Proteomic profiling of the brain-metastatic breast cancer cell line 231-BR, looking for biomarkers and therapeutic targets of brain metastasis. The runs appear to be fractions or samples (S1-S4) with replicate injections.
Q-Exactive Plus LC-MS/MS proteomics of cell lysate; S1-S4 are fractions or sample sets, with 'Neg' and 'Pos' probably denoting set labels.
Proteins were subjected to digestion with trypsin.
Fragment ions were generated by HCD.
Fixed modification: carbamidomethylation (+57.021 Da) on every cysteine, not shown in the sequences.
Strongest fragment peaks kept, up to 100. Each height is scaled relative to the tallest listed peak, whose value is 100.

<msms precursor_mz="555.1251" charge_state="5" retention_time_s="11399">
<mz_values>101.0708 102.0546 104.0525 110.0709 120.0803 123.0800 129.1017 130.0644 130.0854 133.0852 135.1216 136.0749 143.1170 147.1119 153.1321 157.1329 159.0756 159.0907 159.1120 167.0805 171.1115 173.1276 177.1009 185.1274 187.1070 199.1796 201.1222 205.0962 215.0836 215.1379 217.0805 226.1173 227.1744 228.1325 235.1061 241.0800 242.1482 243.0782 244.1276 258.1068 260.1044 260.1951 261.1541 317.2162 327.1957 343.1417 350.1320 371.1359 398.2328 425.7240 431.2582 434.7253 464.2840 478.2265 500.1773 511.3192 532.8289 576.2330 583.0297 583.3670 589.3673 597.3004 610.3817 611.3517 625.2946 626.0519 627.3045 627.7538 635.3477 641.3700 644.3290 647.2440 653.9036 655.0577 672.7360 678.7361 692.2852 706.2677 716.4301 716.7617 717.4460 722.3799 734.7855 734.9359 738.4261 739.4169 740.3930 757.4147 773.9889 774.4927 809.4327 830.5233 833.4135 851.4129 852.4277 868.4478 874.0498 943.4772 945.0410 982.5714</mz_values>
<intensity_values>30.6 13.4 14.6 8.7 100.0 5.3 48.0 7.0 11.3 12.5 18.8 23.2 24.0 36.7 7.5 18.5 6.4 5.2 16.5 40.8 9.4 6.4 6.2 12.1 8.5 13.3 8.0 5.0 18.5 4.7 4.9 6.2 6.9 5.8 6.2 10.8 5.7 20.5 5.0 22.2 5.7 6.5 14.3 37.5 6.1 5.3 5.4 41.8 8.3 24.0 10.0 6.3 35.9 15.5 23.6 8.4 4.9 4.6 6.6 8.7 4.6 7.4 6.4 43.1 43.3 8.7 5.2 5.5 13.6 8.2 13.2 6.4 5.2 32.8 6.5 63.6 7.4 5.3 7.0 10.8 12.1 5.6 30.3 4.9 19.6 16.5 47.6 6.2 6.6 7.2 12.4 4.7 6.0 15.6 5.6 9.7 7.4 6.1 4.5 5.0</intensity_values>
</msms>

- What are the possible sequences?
  KYDAFLASESLIKQIPRILGPGLNK (0.90)

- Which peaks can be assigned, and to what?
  {"imm Q": 101.0708, "imm E": 102.0546, "imm F": 120.0803, "y_1-H2O": 129.1017, "y_1-NH3": 130.0854, "imm Y": 136.0749, "y_1": 147.1119, "y_2-NH3": 244.1276, "y_2": 261.1541, "YDA internal": 350.1320, "y_4": 431.2582, "b_4": 478.2265, "y_10++": 532.8289, "y_16+++": 583.0297, "y_16+++ 13C": 583.3670, "y_11++": 589.3673, "a_5": 597.3004, "b_5": 625.2946, "y_17+++": 626.0519, "y_18+++": 655.0577, "y_19+++": 678.7361, "y_20+++": 716.4301, "y_20+++ 13C": 716.7617, "y_13++": 717.4460, "y_14++": 773.9889, "y_14++ 13C": 774.4927, "y_15++": 830.5233, "y_16++": 874.0498}